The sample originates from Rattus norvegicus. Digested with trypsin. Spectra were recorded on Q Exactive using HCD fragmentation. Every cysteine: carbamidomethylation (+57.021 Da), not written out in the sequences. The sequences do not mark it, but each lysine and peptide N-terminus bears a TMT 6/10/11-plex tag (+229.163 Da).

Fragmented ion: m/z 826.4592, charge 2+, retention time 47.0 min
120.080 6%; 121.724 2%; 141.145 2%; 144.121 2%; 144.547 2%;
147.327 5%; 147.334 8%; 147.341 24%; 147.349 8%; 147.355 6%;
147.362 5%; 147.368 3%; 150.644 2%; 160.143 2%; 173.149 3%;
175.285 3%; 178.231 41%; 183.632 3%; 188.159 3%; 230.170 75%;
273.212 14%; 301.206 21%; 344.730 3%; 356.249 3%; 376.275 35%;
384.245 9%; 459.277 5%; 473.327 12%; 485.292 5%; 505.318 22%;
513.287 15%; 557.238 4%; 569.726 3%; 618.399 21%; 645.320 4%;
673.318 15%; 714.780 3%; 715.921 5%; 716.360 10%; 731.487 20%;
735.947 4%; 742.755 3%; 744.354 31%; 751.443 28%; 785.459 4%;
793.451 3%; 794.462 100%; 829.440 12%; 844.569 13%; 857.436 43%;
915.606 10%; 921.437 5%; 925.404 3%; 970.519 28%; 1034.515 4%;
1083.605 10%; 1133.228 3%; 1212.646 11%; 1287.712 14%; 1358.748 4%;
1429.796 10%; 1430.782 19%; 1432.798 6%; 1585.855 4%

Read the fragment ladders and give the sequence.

Precursor (2+) at m/z 826.4592: neutral mass 1650.904 Da.

y-ion series, C-terminus onward, starting at 19.018 (water plus a proton):
y1 376.275: +357.257 = K(+229.16)
y2 505.318: +129.043 = E
y3 618.399: +113.081 = L/I
y4 731.487: +113.088 = L/I
y5 844.569: +113.082 = L/I
y6 915.606: +71.037 = A
Step from the last y ion to MH+: 736.31 = a gap (residues unknown)

Take a proton (1.007) as the start and read the b series from the N-terminus:
b1 301.206: +300.199 = A with the terminal +229.16
b(n) 921.437: +620.231 = a gap (residues unknown)
b(n) 1034.515: +113.078 = L/I
Subtract the last b ion from the whole peptide (MH+, less water): 599.39 = a gap (residues unknown)

Between the cleavages of b 301.206 and y 915.606, by the precursor mass: 436.11 = a gap (residues unknown)

What the steps support is A[436.11 Da]ALLLEK; they leave the rest open. Each L may be isoleucine.

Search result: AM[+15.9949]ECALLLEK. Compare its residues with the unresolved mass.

436.11 Da is M[+15.9949]EC[+57.0215], whose residues add up to 436.109.
Peptide mass: 1650.909 Da (calculated).

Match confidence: 0.99
Peak annotations:
376.28 y1
505.32 y2
618.40 y3
731.49 y4
844.57 y5
915.61 y6
301.21 b1
921.44 b6
1034.52 b7
1287.71 y9-CH4SO
384.25 b2-CH4SO
513.29 b3-CH4SO
673.32 b4-CH4SO
744.35 b5-CH4SO
857.44 b6-CH4SO
970.52 b7-CH4SO
1083.61 b8-CH4SO
1212.65 b9-CH4SO
273.21 a1
794.46 prec-CH4SO(2+)
230.17 whole tag